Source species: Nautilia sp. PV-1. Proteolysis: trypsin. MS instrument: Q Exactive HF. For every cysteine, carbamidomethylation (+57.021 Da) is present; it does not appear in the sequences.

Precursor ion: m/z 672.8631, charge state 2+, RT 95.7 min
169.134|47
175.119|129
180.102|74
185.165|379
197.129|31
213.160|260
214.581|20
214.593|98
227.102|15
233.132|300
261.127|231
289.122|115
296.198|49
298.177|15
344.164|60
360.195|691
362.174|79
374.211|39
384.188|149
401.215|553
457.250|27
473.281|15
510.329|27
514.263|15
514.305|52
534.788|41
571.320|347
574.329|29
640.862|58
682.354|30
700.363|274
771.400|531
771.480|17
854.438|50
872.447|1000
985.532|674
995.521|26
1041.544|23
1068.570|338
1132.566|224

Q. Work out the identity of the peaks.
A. 175.12 y1 +R | 401.22 y3 +PE | 571.32 y5 +GI | 700.36 y6 +E | 771.40 y7 +A | 872.45 y8 +T | 985.53 y9 +I | 1132.57 y10 +M(ox) | 213.16 b2 +VI | 360.20 b3 +M(ox) | 473.28 b4 +I | 574.33 b5 +T | 384.19 y3-NH3 | 682.35 y6-H2O | 854.44 y8-H2O | 1068.57 y10-CH4SO | 296.20 b3-CH4SO | 510.33 b5-CH4SO | 185.17 a2 | 640.86 precursor-CH4SO²⁺ | 227.10 int PE | 233.13 int IM(ox)-CO | 261.13 int IM(ox) | 344.16 int M(ox)IT-H2O | 362.17 int M(ox)IT | 374.21 int IM(ox)I

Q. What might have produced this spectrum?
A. VIM(ox)ITAEGIPER
Estimated confidence: very strong, 99%

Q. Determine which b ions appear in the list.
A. b2, b3, b4 and b5.

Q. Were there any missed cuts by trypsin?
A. No, none.

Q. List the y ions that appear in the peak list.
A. y1, y3, y5, y6, y7, y8, y9 and y10.